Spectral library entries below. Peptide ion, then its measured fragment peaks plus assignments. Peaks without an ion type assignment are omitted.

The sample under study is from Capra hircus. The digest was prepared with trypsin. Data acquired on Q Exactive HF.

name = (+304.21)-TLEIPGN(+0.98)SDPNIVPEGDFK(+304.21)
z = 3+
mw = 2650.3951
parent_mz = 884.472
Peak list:
x 184.108 | intensity 108 | id PN-CO internal;
x 199.108 | intensity 136 | id PE-CO internal;
x 212.103 | intensity 529 | id PN internal;
x 227.103 | intensity 123 | id PE internal;
x 325.187 | intensity 163 | id PNI internal;
x 327.131 | intensity 68 | id DPN internal;
x 399.152 | intensity 105 | id PEGD internal;
x 406.258 | intensity 129 | id b1;
x 451.314 | intensity 184 | id y1;
x 472.168 | intensity 375 | id PGN(+0.98)SD internal;
x 498.767 | intensity 149 | id y6^2;
x 519.342 | intensity 134 | id b2;
x 598.384 | intensity 254 | id y2;
x 620.389 | intensity 95 | id a3;
x 630.371 | intensity 61 | id b3-H2O;
x 648.384 | intensity 1000 | id b3;
x 733.474 | intensity 123 | id a4;
x 761.468 | intensity 961 | id b4;
x 770.431 | intensity 201 | id y4;
x 899.471 | intensity 100 | id y5;
x 915.541 | intensity 65 | id b6;
x 996.528 | intensity 511 | id y6;
x 1030.568 | intensity 76 | id b7;
x 1117.604 | intensity 66 | id b8;
x 1232.631 | intensity 296 | id b9;
x 1443.732 | intensity 72 | id b11
$$$$
Estimated probability: 99%

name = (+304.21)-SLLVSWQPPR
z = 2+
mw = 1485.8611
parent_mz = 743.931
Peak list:
x 101.071 | intensity 214 | id imm Q;
x 159.092 | intensity 197 | id imm W;
x 175.119 | intensity 669 | id y1;
x 255.144 | intensity 463 | id y2-NH3;
x 352.199 | intensity 1000 | id y3-NH3;
x 369.224 | intensity 559 | id y3;
x 392.243 | intensity 629 | id b1;
x 505.325 | intensity 549 | id b2;
x 618.407 | intensity 450 | id b3;
x 683.360 | intensity 180 | id y5;
x 717.477 | intensity 194 | id b4;
x 770.391 | intensity 533 | id y6;
x 869.467 | intensity 436 | id y7;
x 982.557 | intensity 419 | id y8;
x 1095.633 | intensity 447 | id y9
$$$$
Estimated probability: 99%

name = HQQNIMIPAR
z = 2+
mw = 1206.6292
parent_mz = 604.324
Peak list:
x 101.071 | intensity 50 | id imm Q;
x 110.071 | intensity 1000 | id imm H;
x 112.087 | intensity 25 | id imm R-NH3;
x 141.102 | intensity 25 | id PA-CO internal;
x 169.097 | intensity 48 | id PA internal;
x 175.119 | intensity 204 | id y1;
x 228.135 | intensity 43 | id NI internal;
x 229.130 | intensity 32 | id y2-NH3;
x 243.109 | intensity 56 | id QN internal;
x 248.115 | intensity 57 | id b2-H2O;
x 249.099 | intensity 155 | id b2-NH3;
x 266.125 | intensity 148 | id b2;
x 326.183 | intensity 162 | id y3-NH3;
x 343.210 | intensity 192 | id y3;
x 356.193 | intensity 82 | id QNI internal;
x 371.167 | intensity 23 | id QQN internal;
x 376.172 | intensity 46 | id b3-H2O;
x 456.294 | intensity 59 | id y4;
x 487.235 | intensity 37 | id QNIM internal;
x 587.334 | intensity 144 | id y5;
x 621.311 | intensity 31 | id b5;
x 700.420 | intensity 57 | id y6;
x 814.458 | intensity 122 | id y7;
x 925.495 | intensity 45 | id y8-NH3;
x 942.521 | intensity 197 | id y8;
x 1053.554 | intensity 40 | id y9-NH3;
x 1070.577 | intensity 139 | id y9
$$$$
Estimated probability: 99%

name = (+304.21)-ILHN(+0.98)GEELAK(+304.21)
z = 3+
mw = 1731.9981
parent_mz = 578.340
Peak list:
x 102.055 | intensity 88 | id imm E;
x 110.071 | intensity 1000 | id imm H;
x 305.208 | intensity 269 | id tag ion;
x 390.297 | intensity 108 | id a1;
x 392.235 | intensity 208 | id b4^2;
x 418.293 | intensity 842 | id b1;
x 420.742 | intensity 130 | id b5^2;
x 451.313 | intensity 231 | id y1;
x 485.268 | intensity 169 | id b6^2;
x 522.356 | intensity 154 | id y2;
x 531.377 | intensity 289 | id b2;
x 549.788 | intensity 95 | id b7^2
$$$$
Estimated probability: 98%